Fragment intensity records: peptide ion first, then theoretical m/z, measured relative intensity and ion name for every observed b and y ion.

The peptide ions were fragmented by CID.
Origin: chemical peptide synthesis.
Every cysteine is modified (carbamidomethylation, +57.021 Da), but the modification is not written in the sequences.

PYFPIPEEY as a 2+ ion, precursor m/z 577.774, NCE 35
182.081: 3 "y1+"
261.123: 2 "b2+"
311.124: 2 "y2+"
408.192: 11 "b3+"
505.245: 1 "b4+"
537.219: 100 "y4+"
618.329: 100 "b5+"
715.381: 1 "b6+"
747.356: 11 "y6+"
844.424: 5 "b7+"
973.467: 13 "b8+"

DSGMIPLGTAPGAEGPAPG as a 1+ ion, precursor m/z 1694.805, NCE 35
752.357: 68 "y9+"
823.394: 14 "y10+"
924.442: 2 "y11+"
943.455: 5 "b10+"
981.464: 9 "y12+"
1168.567: 7 "b13+"
1191.600: 100 "y14+"
1297.609: 16 "b14+"
1304.684: 7 "y15+"
1354.631: 6 "b15+"
1492.746: 5 "y17+"
1522.721: 27 "b17+"
1579.778: 1 "y18+"
1619.773: 2 "b18+"

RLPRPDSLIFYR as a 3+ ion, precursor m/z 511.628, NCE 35
175.119: 7 "y1+"
262.177: 12 "b4++"
270.192: 4 "b2+"
310.703: 3 "b5++"
338.182: 5 "y2+"
367.245: 2 "b3+"
368.217: 100 "b6++"
411.733: 7 "b7++"
457.243: 2 "y7++"
468.275: 7 "b8++"
485.251: 18 "y3+"
505.769: 52 "y8++"
523.346: 1 "b4+"
524.817: 11 "b9++"
598.335: 55 "y4+"
632.346: 23 "y10++"
679.883: 29 "b11++"
688.888: 23 "y11++"
711.419: 8 "y5+"
798.451: 63 "y6+"
913.478: 1 "y7+"
1010.531: 7 "y8+"

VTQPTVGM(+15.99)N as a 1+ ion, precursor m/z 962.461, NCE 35
337.118: 2 "y3+"
436.186: 4 "y4+"
527.282: 1 "b5+"
537.234: 2 "y5+"
626.351: 29 "b6+"
634.286: 100 "y6+"
683.372: 4 "b7+"
762.345: 15 "y7+"
830.408: 27 "b8+"
863.393: 1 "y8+"

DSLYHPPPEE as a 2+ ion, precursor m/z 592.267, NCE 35
203.066: 6 "b2+"
277.103: 2 "y2+"
316.150: 13 "b3+"
374.156: 15 "y3+"
405.693: 2 "b7++"
434.695: 2 "y7++"
454.219: 7 "b8++"
471.209: 6 "y4+"
479.214: 12 "b4+"
491.237: 33 "y8++"
518.740: 26 "b9++"
534.753: 6 "y9++"
568.261: 100 "y5+"
616.273: 79 "b5+"
705.320: 40 "y6+"
713.325: 5 "b6+"
810.378: 17 "b7+"
868.384: 72 "y7+"
907.431: 5 "b8+"
981.468: 18 "y8+"
1036.473: 45 "b9+"

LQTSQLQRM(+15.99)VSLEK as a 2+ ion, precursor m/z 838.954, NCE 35
476.271: 67 "y4+"
551.787: 67 "b9++"
644.838: 33 "b11++"
718.382: 67 "y12++"
765.901: 67 "b13++"
799.431: 100 "b7+"
878.476: 33 "y7+"
1201.636: 67 "b10+"
1288.668: 33 "b11+"
1401.752: 67 "b12+"
1530.794: 67 "b13+"

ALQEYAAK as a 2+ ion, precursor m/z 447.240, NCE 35
147.113: 2 "y1+"
185.128: 26 "b2+"
218.150: 5 "y2+"
289.187: 4 "y3+"
313.187: 8 "b3+"
355.179: 51 "y6++"
411.721: 7 "y7++"
581.293: 29 "y5+"
605.293: 2 "b5+"
676.330: 4 "b6+"
709.352: 100 "y6+"
747.367: 4 "b7+"